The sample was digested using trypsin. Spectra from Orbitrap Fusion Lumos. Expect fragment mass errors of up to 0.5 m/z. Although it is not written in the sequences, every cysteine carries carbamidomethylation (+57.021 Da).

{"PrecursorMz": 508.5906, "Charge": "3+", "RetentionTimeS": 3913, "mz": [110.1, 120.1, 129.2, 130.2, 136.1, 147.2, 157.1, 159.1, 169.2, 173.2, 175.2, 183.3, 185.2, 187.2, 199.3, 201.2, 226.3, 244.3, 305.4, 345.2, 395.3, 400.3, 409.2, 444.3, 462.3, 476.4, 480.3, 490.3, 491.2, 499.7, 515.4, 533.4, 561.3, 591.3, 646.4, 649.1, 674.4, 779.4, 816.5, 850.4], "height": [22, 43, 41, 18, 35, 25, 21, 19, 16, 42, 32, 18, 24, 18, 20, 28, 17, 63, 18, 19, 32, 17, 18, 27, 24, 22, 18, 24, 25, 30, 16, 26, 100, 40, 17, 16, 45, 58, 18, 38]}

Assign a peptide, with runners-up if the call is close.
  KFDAVIAGMDMTPK - 99%

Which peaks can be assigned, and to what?
ion	m/z
imm. F	120.1
y(1)-H2O	129.2
y(1)	147.2
y(3)++	173.2
y(2)-H2O	226.3
y(2)	244.3
y(3)	345.2
b(4)-H2O	444.3
b(4)	462.3
y(4)	476.4
a(5)	533.4
b(5)	561.3
y(5)	591.3
a(6)	646.4
b(6)	674.4
y(7)	779.4
y(8)	850.4

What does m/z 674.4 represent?
The ion b(6) accounts for m/z 674.4: the first 6 residues (KFDAVI), charge 1+.

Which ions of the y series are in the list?
y1, y2, y3, y4, y5, y7 and y8.